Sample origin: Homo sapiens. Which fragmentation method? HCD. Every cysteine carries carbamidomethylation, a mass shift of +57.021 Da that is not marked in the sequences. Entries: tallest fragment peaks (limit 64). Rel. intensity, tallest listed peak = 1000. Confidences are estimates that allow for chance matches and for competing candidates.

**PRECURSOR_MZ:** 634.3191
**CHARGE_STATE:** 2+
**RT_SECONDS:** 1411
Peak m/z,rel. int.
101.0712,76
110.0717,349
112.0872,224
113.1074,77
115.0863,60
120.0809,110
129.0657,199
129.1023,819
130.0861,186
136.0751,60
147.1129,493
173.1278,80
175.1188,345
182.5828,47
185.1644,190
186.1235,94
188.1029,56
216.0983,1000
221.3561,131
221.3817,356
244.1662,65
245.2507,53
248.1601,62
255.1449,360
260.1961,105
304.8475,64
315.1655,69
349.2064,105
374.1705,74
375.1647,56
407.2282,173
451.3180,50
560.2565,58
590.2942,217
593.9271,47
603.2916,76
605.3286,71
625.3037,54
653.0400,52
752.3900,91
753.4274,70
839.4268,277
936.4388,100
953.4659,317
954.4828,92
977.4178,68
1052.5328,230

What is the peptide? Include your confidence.
TNVNSFQQTTK
Est. probability: 0.99

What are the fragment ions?
y1 147.1129
y2 248.1601
y3 349.2064
y5 605.3286
y6 752.3900
y7 839.4268
y8 953.4659
y9 1052.5328
b2 216.0983
b3 315.1655
y1-H2O 129.1023
y1-NH3 130.0861
y8-NH3 936.4388
a2 188.1029
precursor-H2O^2+ 625.3037
Q immonium 101.0712
F immonium 120.0809

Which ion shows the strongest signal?
Ion b2 is the peak at m/z 216.0983: the first 2 residues (TN), charge 1+.

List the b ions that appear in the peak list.
b2 and b3.